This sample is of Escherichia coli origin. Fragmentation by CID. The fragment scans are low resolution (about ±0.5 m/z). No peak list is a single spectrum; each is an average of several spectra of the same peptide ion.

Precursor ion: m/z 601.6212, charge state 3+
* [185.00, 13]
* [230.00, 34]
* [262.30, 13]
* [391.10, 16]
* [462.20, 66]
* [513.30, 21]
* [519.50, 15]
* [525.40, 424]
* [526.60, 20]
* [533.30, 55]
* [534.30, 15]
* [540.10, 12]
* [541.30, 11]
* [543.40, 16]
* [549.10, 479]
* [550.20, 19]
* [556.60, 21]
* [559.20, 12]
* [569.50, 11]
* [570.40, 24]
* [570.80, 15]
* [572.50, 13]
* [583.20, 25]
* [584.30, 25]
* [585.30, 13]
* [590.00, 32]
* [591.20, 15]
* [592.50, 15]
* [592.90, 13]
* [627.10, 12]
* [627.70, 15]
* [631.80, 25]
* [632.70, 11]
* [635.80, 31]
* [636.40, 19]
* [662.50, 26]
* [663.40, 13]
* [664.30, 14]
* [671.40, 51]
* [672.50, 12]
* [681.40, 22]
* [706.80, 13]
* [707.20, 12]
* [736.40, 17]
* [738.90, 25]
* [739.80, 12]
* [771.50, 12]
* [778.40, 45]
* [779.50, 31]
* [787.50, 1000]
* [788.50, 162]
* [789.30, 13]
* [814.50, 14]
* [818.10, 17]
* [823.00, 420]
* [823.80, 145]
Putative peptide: SAAPDVYHLANMAAESR (almost certain, 99%)
PTMs: none
Intensity explained: 75%
Source protein: Isoaspartyl dipeptidase (iadA, P39377)
Order taken from the database: S1-A2, Y7-A10, A14-R17
Interpreted peaks:
* [185.00, 13] = unassigned
* [230.00, 34] = b3
* [262.30, 13] = unassigned
* [391.10, 16] = unassigned
* [462.20, 66] = y4
* [513.30, 21] = unassigned
* [519.50, 15] = unassigned
* [525.40, 424] = y14^3+
* [526.60, 20] = unassigned
* [533.30, 55] = y5
* [534.30, 15] = y5 iso1
* [540.10, 12] = unassigned
* [541.30, 11] = unassigned
* [543.40, 16] = unassigned
* [549.10, 479] = y15^3+
* [550.20, 19] = unassigned
* [556.60, 21] = unassigned
* [559.20, 12] = unassigned
* [569.50, 11] = unassigned
* [570.40, 24] = b11^2+
* [570.80, 15] = unassigned
* [572.50, 13] = unassigned
* [583.20, 25] = unassigned
* [584.30, 25] = unassigned
* [585.30, 13] = unassigned
* [590.00, 32] = unassigned
* [591.20, 15] = unassigned
* [592.50, 15] = unassigned
* [592.90, 13] = unassigned
* [627.10, 12] = unassigned
* [627.70, 15] = unassigned
* [631.80, 25] = y11^2+
* [632.70, 11] = unassigned
* [635.80, 31] = b12^2+
* [636.40, 19] = unassigned
* [662.50, 26] = b13-H2O^2+
* [663.40, 13] = unassigned
* [664.30, 14] = unassigned
* [671.40, 51] = b13^2+
* [672.50, 12] = unassigned
* [681.40, 22] = y12^2+
* [706.80, 13] = unassigned
* [707.20, 12] = unassigned
* [736.40, 17] = unassigned
* [738.90, 25] = y13^2+
* [739.80, 12] = unassigned
* [771.50, 12] = unassigned
* [778.40, 45] = y7
* [779.50, 31] = unassigned
* [787.50, 1000] = y14^2+
* [788.50, 162] = unassigned
* [789.30, 13] = unassigned
* [814.50, 14] = unassigned
* [818.10, 17] = unassigned
* [823.00, 420] = y15^2+
* [823.80, 145] = unassigned